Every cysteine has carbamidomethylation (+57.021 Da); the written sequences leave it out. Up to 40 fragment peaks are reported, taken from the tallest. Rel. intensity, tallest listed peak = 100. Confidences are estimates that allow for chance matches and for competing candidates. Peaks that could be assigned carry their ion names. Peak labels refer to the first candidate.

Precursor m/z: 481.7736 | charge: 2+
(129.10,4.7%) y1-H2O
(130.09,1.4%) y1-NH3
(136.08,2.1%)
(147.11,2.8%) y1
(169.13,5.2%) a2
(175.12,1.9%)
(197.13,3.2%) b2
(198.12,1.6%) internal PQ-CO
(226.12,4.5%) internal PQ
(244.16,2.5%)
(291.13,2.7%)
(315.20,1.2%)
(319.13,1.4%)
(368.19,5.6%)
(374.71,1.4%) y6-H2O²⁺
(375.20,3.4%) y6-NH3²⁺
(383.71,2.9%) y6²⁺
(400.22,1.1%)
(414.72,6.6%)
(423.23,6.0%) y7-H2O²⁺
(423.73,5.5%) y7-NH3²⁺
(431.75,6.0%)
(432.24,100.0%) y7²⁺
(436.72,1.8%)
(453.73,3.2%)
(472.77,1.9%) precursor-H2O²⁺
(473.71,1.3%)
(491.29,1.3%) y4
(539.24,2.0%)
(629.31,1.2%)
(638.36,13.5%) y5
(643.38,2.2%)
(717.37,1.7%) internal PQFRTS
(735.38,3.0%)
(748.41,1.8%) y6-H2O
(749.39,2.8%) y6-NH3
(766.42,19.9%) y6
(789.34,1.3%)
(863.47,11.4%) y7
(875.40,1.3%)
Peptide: VPQFRTSK
ID confidence: confident
Elemental formula: C43H71N13O12
Theoretical neutral mass: 961.5345 Da
Mass error: -1.9 ppm
Cleavages seen: 5 of 7

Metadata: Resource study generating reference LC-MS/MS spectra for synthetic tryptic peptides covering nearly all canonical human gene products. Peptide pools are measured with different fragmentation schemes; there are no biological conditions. Fragmentation = HCD. The peptides are synthetic standards.